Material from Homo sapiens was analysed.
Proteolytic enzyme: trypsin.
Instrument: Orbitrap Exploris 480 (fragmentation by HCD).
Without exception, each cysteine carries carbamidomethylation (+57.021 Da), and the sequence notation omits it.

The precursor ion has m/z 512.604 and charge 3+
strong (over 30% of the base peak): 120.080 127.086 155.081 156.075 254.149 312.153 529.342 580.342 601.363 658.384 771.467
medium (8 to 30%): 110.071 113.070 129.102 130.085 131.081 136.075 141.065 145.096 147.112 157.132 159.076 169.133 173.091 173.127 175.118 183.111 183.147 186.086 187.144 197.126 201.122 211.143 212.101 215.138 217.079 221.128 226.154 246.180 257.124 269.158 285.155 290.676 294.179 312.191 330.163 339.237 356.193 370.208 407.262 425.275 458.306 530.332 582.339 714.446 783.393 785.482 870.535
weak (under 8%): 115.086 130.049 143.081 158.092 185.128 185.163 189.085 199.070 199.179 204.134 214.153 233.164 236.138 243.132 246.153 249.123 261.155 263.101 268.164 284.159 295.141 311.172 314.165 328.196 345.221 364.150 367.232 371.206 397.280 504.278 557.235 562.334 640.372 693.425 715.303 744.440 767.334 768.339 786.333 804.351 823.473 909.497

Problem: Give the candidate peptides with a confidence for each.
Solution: GTATFDGTAIANAVVK
Reliability: very high

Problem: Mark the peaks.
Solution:
ion	m/z
immonium F	120.080
y1-H2O+	129.102
y1-NH3+	130.085
a2+	131.081
b2-H2O+	141.065
y1+	147.112
b2+	159.076
y3++	173.127
b3-H2O+	212.101
y2+	246.180
y5+	530.332
y6+	601.363
y7+	714.446
y8+	785.482
b9-H2O+	804.351
Probable second peptide in the scan: GPVLEALVAR, charge 2, m/z 512.81; its peaks: b2+ 155.081, y1+ 175.118, y2+ 246.153, b3+ 254.149, y3+ 345.221, b4+ 367.232, y4+ 458.306, y5+ 529.342, y6+ 658.384, y7+ 771.467, y8+ 870.535